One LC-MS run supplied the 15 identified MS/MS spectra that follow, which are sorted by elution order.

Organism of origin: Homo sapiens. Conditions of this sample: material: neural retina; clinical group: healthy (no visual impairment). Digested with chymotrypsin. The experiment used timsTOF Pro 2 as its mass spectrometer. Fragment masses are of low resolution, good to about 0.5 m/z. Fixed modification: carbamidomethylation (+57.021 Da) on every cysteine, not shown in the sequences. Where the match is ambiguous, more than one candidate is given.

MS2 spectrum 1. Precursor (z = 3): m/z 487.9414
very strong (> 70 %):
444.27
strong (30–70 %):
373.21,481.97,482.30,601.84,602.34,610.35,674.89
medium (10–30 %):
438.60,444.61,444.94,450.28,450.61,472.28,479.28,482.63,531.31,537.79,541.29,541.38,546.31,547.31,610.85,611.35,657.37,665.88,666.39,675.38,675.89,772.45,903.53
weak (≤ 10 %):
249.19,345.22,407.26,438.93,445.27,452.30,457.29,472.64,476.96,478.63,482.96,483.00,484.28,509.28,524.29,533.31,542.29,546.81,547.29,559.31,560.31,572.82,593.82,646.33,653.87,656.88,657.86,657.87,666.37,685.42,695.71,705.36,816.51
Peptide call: RSEVSSGSARGKKL (confidence 99%)
Assignments: 345.22 a(3) | 373.21 b(3) | 444.27 b(13)^3 or a(4) | 452.30 y(9)^2 | 472.28 b(4) | 482.30 precursor-H2O^3 | 509.28 b(10)^2 | 531.31 a(5) | 537.79 b(11)^2 | 541.29 b(5)-H2O | 559.31 b(5) | 601.84 b(12)^2 | 646.33 b(6) | 665.88 b(13)^2 | 685.42 b(7)-H2O | 816.51 y(8) | 903.53 y(9)

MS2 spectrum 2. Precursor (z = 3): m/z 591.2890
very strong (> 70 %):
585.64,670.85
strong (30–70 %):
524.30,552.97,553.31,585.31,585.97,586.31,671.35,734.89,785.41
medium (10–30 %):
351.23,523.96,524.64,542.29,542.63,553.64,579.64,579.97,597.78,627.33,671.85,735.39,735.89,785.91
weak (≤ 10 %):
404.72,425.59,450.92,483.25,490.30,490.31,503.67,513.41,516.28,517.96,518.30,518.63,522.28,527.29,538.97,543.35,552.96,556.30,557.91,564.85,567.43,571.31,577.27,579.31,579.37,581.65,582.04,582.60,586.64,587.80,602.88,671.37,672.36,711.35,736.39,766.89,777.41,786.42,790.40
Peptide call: DSTKSSRESSEARKGF (confidence 90%)
Assignments: 351.23 y(3) | 524.30 y(14)^3 or b(10)-H2O^2 | 552.97 y(15)^3 | 585.64 precursor-H2O^3 | 597.78 b(11)^2 | 627.33 y(11)^2 | 670.85 y(12)^2 | 734.89 y(13)^2 | 785.41 y(14)^2

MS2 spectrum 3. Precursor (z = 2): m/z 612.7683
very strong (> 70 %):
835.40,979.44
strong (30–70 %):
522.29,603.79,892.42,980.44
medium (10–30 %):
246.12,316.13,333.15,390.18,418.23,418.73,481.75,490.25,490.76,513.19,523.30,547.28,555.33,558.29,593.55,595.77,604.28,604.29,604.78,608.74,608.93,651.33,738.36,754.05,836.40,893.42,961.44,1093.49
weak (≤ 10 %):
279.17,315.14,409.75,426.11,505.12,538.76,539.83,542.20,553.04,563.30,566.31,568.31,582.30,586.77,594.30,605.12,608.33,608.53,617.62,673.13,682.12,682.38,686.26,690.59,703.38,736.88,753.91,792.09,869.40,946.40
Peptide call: MNSGPSESRPY (confidence 99%)
Assignments: 246.12 b(2) | 279.17 y(2) | 315.14 b(3)-H2O | 316.13 b(3)-NH3 | 333.15 b(3) | 390.18 b(4) | 418.23 y(3)-NH3 or y(7)^2 | 490.25 y(9)^2 | 522.29 y(4) | 547.28 y(10)^2 | 603.79 precursor-H2O^2 | 651.33 y(5) | 686.26 b(7)-NH3 | 703.38 b(7) | 738.36 y(6) | 835.40 y(7) | 836.40 y(7) 13C | 892.42 y(8) | 893.42 y(8) 13C | 946.40 b(9) | 961.44 y(9)-H2O | 979.44 y(9) | 980.44 y(9) 13C | 1093.49 y(10)

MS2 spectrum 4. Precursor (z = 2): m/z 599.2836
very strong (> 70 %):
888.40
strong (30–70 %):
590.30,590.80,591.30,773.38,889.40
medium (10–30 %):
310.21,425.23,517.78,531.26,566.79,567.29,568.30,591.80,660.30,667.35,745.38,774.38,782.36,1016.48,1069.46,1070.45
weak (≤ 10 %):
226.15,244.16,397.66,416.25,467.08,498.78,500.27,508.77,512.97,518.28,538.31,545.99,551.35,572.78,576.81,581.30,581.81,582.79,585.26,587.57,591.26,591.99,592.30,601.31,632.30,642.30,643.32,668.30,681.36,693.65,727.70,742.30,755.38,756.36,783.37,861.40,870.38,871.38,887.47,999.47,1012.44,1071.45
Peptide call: KGTEDELDKY (confidence 99%)
Assignments: 310.21 y(2) | 416.25 b(4) | 425.23 y(3) | 531.26 b(5) | 538.31 y(4) | 590.30 precursor-H2O^2 | 632.30 a(6) | 642.30 b(6)-H2O | 643.32 b(6)-NH3 | 660.30 b(6) | 667.35 y(5) | 745.38 a(7) | 755.38 b(7)-H2O | 773.38 b(7) | 774.38 b(7) 13C | 782.36 y(6) | 783.37 y(6) 13C | 870.38 b(8)-H2O | 888.40 b(8) | 889.40 b(8) 13C | 999.47 b(9)-NH3 | 1012.44 y(8) | 1016.48 b(9) | 1069.46 y(9)

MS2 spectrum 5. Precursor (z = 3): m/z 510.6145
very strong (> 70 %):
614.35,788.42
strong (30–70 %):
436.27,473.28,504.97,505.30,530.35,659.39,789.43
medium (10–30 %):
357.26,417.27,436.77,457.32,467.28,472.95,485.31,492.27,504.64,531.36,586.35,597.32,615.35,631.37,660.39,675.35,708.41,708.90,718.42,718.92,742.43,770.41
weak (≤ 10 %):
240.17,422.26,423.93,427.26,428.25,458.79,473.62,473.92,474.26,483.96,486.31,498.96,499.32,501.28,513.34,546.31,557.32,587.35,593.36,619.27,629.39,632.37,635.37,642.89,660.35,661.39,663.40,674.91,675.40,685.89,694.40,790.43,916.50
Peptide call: SRLQEKEELREL (confidence 99%)
Assignments: 357.26 b(3) | 417.27 y(3) | 427.26 b(7)-H2O^2 | 436.27 b(7)^2 | 457.32 a(4) | 458.79 y(7)^2 | 467.28 b(4)-H2O or b(11)^3 | 485.31 b(4) | 486.31 b(4) 13C | 504.97 precursor-H2O^3 | 513.34 y(4)-NH3 | 530.35 y(4) | 531.36 y(4) 13C | 557.32 b(9)^2 | 586.35 a(5) | 597.32 b(5)-NH3 | 614.35 b(5) | 615.35 b(5) 13C | 659.39 y(5) | 660.35 y(5) 13C | 742.43 b(6) | 770.41 y(6)-H2O | 788.42 y(6) | 789.43 y(6) 13C | 916.50 y(7)

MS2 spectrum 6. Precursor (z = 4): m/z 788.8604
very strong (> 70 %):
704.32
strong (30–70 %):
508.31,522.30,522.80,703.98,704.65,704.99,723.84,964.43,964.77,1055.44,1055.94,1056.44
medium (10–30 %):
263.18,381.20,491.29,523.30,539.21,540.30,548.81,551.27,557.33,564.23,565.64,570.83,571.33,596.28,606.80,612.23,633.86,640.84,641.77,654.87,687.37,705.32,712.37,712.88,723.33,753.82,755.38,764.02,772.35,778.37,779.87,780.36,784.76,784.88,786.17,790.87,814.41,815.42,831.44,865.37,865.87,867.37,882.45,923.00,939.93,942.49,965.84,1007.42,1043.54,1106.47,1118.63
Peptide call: TVREEAQKTPPADPACPEREDSHGSGSPF (confidence 90%)
Assignments: 263.18 y(2) | 522.30 b(9)^2 | 551.27 y(6) | 570.83 b(10)^2 | 654.87 b(12)^2 | 704.32 y(20)^3 | 712.37 b(13)^2 or b(19)^3 | 814.41 b(7) | 865.37 y(16)^2 | 923.00 y(17)^2 | 942.49 b(8) | 964.43 b(27)^3 | 1043.54 b(9) | 1055.44 y(20)^2 | 1106.47 y(21)^2

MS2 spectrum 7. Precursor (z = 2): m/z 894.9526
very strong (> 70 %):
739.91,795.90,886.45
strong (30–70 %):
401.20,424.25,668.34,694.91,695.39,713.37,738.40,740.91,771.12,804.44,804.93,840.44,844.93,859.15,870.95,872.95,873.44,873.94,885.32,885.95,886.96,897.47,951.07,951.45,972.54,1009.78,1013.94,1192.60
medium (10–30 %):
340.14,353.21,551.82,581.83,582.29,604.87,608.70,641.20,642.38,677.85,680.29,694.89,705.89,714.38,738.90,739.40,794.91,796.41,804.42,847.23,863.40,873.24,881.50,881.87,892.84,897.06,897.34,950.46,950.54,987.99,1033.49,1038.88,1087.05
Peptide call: TPDSPTIKPSPAASKEY (confidence 99%)
Assignments: 401.20 b(4) | 668.34 y(6) | 694.91 y(13)^2 | 738.40 y(14)^2 | 795.90 y(15)^2 | 840.44 b(8) | 885.95 precursor-H2O^2 | 1192.60 b(12)

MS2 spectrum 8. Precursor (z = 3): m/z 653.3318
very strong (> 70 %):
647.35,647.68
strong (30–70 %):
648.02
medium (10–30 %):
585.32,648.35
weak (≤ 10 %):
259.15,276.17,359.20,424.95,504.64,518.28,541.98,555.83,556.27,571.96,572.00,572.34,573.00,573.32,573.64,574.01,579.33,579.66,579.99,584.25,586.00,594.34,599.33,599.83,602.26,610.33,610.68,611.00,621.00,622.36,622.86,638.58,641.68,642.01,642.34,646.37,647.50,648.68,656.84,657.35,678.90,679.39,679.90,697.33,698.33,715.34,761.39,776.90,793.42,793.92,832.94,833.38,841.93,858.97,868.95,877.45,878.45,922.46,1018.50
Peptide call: EDKNDIPKEKDEKIAW (confidence 99%)
Assignments: 276.17 y(2) | 584.25 b(5)-H2O | 585.32 b(5)-NH3 or b(15)^3 | 599.33 b(10)^2 | 602.26 b(5) | 622.36 y(10)^2 | 647.68 precursor-H2O^3 | 678.90 y(11)^2 | 697.33 b(6)-H2O | 715.34 b(6) | 761.39 y(6) | 793.42 y(13)^2 | 841.93 b(14)^2 | 877.45 b(15)^2

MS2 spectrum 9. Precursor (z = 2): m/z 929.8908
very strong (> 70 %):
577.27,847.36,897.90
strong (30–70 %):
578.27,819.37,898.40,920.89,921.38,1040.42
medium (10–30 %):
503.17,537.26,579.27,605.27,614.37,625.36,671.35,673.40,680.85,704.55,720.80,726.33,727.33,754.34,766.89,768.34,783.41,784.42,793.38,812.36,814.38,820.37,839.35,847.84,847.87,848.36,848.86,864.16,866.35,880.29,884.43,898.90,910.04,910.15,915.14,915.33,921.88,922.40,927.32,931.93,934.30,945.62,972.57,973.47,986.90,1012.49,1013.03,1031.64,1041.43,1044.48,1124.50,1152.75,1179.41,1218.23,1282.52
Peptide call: KM(+15.99)WDPHNDPNAQGDAF (confidence 90%)
Assignments: 537.26 y(5) | 577.27 b(4) | 783.41 a(6) | 793.38 b(6)-H2O | 819.37 y(8) | 820.37 y(8) 13C | 847.36 b(15)^2 | 920.89 precursor-H2O^2 | 934.30 y(9) | 1040.42 b(8) | 1041.43 b(8) 13C | 1282.52 y(12)

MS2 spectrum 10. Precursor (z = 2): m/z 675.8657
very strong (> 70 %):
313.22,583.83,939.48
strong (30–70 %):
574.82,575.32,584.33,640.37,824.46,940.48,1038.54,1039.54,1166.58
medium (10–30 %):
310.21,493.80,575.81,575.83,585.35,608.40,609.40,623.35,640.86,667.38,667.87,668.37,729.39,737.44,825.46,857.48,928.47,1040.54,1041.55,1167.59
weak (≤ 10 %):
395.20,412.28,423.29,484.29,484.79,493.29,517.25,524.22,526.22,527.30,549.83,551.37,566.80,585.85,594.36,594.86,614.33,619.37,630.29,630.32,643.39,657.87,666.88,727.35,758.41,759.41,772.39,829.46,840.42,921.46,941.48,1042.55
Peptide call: AIQVDSEGKIKY (confidence 99%)
Assignments: 310.21 y(2) | 313.22 b(3) | 395.20 b(4)-NH3 | 412.28 b(4) | 423.29 y(3) | 527.30 b(5) | 551.37 y(4) | 583.83 y(10)^2 | 608.40 y(5) | 609.40 y(5) 13C | 614.33 b(6) | 640.37 y(11)^2 | 666.88 precursor-H2O^2 | 737.44 y(6) | 772.39 a(8) | 824.46 y(7) | 825.46 y(7) 13C | 921.46 y(8)-H2O | 928.47 b(9) | 939.48 y(8) | 940.48 y(8) 13C | 1038.54 y(9) | 1039.54 y(9) 13C | 1041.55 b(10) | 1042.55 b(10) 13C | 1166.58 y(10) | 1167.59 y(10) 13C

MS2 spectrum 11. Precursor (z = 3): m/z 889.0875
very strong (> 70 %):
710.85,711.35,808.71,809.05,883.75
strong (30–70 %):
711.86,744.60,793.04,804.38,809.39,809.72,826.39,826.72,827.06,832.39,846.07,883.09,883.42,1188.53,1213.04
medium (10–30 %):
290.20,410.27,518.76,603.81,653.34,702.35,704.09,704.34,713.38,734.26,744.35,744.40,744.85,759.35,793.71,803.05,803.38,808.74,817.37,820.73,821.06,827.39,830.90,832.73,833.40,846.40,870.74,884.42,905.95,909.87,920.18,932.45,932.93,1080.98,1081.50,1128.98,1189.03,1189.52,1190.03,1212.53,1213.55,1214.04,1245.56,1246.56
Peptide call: IGAPANSEDTHLVDPKTDPSDSQTGL (confidence 90%)
Assignments: 290.20 y(3) | 410.27 b(5) | 603.81 b(12)^2 | 653.34 b(13)^2 | 710.85 b(14)^2 | 759.35 b(15)^2 | 793.04 b(23)^3 | 804.38 y(8) | 809.05 y(23)^3 | 832.39 y(24)^3 | 883.42 precursor-H2O^3 | 905.95 y(17)^2 | 1080.98 b(21)^2 | 1128.98 y(21)^2 | 1188.53 b(23)^2 | 1213.04 y(23)^2 | 1245.56 y(12) | 1246.56 y(12) 13C

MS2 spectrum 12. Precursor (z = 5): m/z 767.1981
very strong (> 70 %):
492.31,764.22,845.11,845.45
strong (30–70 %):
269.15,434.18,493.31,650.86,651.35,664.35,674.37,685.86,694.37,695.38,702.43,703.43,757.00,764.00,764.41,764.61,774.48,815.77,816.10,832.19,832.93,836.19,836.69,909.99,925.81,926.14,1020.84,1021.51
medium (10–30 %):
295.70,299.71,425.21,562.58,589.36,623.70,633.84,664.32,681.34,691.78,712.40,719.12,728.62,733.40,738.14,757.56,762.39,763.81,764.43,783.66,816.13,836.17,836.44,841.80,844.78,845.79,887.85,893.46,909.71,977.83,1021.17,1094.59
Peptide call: SKLYPIANGNNQSPVDIKTSETKHDTSLKPISVSY (confidence 90%)
Assignments: 269.15 y(2) | 492.31 b(4) | 493.31 b(4) 13C | 589.36 b(5) | 650.86 b(12)^2 | 681.34 b(19)^3 | 694.37 b(13)^2 | 702.43 b(6) | 703.43 b(6) 13C | 712.40 y(19)^3 | 738.14 y(13)^2 | 764.00 precursor-H2O^5 | 783.66 y(21)^3 or b(15)-H2O^2 | 816.10 y(22)^3 | 845.11 y(23)^3 | 925.81 y(25)^3 | 1021.51 b(19)^2 | 1094.59 y(10)

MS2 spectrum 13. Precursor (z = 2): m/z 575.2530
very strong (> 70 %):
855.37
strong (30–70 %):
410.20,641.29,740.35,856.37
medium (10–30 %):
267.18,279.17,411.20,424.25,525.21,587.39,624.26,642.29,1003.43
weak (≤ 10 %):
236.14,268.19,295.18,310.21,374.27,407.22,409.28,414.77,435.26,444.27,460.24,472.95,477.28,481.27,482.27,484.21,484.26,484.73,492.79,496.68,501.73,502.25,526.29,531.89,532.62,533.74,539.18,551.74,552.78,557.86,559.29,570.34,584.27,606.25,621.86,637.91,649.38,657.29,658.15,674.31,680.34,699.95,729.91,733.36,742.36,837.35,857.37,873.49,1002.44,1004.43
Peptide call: FFDVGCNKY (confidence 99%)
Assignments: 267.18 a(2) | 295.18 b(2) | 310.21 y(2) | 407.22 y(3)-NH3 | 410.20 b(3) | 424.25 y(3) | 481.27 a(4) | 501.73 y(8)^2 | 584.27 y(4) | 624.26 y(5)-NH3 | 641.29 y(5) | 642.29 y(5) 13C | 740.35 y(6) | 837.35 y(7)-H2O | 855.37 y(7) | 856.37 y(7) 13C | 1002.44 y(8)

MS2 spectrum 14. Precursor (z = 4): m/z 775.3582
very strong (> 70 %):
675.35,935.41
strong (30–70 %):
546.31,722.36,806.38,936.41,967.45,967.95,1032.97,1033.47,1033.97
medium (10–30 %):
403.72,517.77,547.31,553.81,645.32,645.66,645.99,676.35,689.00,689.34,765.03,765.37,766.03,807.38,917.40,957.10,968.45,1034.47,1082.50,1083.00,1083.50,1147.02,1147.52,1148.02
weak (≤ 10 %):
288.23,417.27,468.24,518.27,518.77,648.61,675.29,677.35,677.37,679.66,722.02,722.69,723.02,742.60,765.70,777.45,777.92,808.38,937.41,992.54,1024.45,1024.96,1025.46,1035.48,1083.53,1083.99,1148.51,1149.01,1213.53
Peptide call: TKELEKVYDPKNEEDDMVEMEEERL (confidence 90%)
Assignments: 288.23 y(2) | 403.72 y(6)^2 | 417.27 y(3) | 468.24 y(7)^2 | 517.77 y(8)^2 | 546.31 y(4) | 547.31 y(4) 13C | 553.81 b(9)^2 | 645.32 b(16)^3 | 675.35 y(5) | 676.35 y(5) 13C | 689.00 b(17)^3 | 722.36 b(18)^3 | 765.37 b(19)^3 | 806.38 y(6) | 807.38 y(6) 13C | 917.40 y(7)-H2O | 935.41 y(7) | 936.41 y(7) 13C | 967.95 b(16)^2 | 1032.97 b(17)^2 | 1034.47 y(8) | 1035.48 y(8) 13C | 1083.00 b(18)^2 | 1147.02 b(19)^2

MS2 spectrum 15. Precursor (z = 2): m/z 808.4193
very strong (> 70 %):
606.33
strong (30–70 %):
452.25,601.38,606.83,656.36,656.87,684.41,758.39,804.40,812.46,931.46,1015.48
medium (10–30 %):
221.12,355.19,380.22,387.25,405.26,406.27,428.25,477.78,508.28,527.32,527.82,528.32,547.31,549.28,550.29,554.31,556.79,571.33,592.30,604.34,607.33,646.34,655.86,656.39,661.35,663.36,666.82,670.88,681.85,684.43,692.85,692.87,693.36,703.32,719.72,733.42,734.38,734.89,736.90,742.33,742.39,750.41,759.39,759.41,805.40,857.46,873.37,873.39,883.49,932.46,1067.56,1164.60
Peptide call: ADAPPPPSAPNPVVSSL (confidence 99%)
Assignments: 355.19 b(4) | 387.25 y(4)-H2O | 405.26 y(4) | 452.25 b(5) | 549.28 b(6) | 601.38 y(6) | 646.34 b(7) | 733.42 b(8) | 804.40 b(9) | 805.40 b(9) 13C | 812.46 y(8) | 883.49 y(9) | 1015.48 b(11) | 1067.56 y(11) | 1164.60 y(12)